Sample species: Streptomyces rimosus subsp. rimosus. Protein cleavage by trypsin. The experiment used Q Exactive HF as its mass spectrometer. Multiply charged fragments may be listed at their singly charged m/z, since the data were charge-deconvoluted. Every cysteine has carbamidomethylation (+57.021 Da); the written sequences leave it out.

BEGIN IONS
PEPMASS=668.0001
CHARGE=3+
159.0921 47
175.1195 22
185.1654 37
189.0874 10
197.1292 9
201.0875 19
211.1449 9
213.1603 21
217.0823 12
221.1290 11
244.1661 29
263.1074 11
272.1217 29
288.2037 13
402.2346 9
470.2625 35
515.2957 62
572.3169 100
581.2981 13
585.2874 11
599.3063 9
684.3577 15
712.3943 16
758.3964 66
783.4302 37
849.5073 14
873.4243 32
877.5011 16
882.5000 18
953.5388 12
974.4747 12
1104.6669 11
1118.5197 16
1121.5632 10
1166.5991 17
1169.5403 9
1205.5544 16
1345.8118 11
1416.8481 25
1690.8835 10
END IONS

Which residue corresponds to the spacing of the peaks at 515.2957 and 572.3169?
Gap of 57.0212 observed, consistent with residue mass 57.0215 for glycine (G).

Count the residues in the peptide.
The peptide has 20 residues.

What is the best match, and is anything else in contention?
LVAEAEALSGSTDWGPTAAR [confident]

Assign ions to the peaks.
572.32 y6+
758.40 y7+
515.30 y5+
159.09 Imm-W
185.17 a2+
873.42 y8+
175.12 y1+
213.16 b2+
201.09 AE internal
1205.55 y12+
1118.52 y11+
684.36 b7+
217.08 TD internal
974.47 y9+
189.09 ST internal

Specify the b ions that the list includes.
b2 and b7.

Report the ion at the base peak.
m/z: 572.3169 | Ion: y6+ | Description: the last 6 residues (GPTAAR), charge 1+